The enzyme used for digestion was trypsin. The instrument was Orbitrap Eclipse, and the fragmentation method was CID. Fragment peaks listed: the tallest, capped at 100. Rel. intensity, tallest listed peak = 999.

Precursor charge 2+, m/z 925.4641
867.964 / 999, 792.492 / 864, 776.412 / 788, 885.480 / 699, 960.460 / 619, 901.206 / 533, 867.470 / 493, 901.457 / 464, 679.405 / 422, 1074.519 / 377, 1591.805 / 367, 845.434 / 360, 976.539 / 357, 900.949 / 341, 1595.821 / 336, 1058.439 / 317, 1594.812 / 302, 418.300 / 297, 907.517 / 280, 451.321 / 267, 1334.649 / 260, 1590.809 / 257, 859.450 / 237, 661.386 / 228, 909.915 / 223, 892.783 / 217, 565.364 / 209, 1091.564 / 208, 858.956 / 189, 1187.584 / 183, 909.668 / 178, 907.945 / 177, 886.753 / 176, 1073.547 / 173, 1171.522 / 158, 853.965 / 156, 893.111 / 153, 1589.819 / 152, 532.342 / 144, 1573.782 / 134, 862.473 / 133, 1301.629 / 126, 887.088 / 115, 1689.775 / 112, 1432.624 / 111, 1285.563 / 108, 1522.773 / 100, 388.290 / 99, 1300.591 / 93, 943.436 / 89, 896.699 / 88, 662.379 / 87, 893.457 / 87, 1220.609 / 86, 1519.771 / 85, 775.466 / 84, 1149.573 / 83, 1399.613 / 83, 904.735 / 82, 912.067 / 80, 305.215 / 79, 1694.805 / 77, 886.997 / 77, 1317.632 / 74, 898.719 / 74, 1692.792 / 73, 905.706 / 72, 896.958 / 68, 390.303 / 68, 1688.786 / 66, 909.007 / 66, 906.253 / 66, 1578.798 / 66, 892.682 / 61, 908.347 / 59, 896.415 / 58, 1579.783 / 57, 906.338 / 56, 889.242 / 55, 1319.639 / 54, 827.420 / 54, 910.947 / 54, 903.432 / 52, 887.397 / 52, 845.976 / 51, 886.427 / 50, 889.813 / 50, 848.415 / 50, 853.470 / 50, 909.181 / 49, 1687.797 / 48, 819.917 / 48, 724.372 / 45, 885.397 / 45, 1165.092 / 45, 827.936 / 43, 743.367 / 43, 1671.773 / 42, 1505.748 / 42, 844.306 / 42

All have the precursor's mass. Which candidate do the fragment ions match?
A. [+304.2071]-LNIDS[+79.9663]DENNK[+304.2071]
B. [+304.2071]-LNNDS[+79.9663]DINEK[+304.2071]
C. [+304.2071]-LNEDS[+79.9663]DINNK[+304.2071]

(C)

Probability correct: 99%
Peaks accounted for: tag ion = 305.22, a1 = 390.30, b1 = 418.30, y1 = 451.32, b2 = 532.34, y2 = 565.36, b3 = 661.39, y3-NH3 = 662.38, y3 = 679.41, y4-NH3 = 775.47, b4 = 776.41, y4 = 792.49, b5-H3PO4 = 845.43, y5 = 907.52, b6-H3PO4 = 960.46, y6-H3PO4 = 976.54, b6 = 1058.44, b7-H3PO4 = 1073.55, y6 = 1074.52, y7-H3PO4 = 1091.56, b7 = 1171.52, b8-H3PO4 = 1187.58, y8-H3PO4 = 1220.61, b8 = 1285.56, b9-H3PO4 = 1301.63, y9-H3PO4 = 1334.65, b9 = 1399.61, y9 = 1432.62